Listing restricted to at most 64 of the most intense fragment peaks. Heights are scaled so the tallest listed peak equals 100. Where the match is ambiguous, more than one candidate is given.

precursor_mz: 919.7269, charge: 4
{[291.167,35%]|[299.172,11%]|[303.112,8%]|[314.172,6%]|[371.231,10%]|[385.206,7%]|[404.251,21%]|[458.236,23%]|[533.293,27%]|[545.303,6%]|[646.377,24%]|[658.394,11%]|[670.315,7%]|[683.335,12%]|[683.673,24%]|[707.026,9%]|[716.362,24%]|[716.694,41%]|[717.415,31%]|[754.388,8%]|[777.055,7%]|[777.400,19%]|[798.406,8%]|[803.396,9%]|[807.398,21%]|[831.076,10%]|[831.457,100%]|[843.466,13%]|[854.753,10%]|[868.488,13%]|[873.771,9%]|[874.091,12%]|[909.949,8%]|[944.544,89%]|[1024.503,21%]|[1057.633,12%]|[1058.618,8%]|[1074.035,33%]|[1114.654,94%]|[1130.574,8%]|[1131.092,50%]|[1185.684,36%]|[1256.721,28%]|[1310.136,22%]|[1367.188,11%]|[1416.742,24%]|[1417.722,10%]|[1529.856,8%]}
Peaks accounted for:
y(3)	291.167
y(4)	404.251
y(5)	533.293
y(6)	646.377
y(7)	717.415
y(8)	831.457
y(9)	944.544
y(10)	1057.633
y(11)	1114.654
y(12)	1185.684
y(13)	1256.721
y(14)	1416.742
y(15)	1529.856
b(3)	371.231
b(7)	843.466
b(15)(2+)	909.949
b(18)(2+)	1024.503
b(18)(3+)	683.335
b(19)(2+)	1074.035
b(19)(3+)	716.362
b(20)(2+)	1130.574
b(21)(3+)	807.398
b(22)(3+)	831.076
b(23)(3+)	854.753
b(24)(2+)	1310.136
b(24)(3+)	873.771
b(5)-H2O(2+)	299.172
int(C(cam)AA)	303.112
int(ALE)	314.172
b(18)(3+) 13C	683.673
b(19)(3+) 13C	716.694
Candidate: LKELMDIPVFHDDQHGTAVIC(cam)AAGLINALELSGK
Match confidence: 99%
Modifications: carbamidomethylation on C21
Molecular formula: C162H263N43O50S2
Matched intensity: 79%
Bonds covered: 17 of 33
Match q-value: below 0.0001
Source protein: Malate dehydrogenase (Oxaloacetate-decarboxylating) (NADP(+)), Phosphate acetyltransferase (Pden_0848, A1B0B6)
Residues: 158-191
Species: Paracoccus denitrificans
Order not shown by the fragments: L1-E3, L4-I7, P8-H15, G16-A18, S32-K34

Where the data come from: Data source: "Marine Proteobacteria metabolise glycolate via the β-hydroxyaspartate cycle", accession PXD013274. The sample material stems from Paracoccus denitrificans PD1222. Sample conditions: strain: PD1222; material: cells; time: mid-exponential phase; extract: SDS lysate, tryptic peptides (SP3). For digestion, trypsin was used. Measured on Q Exactive.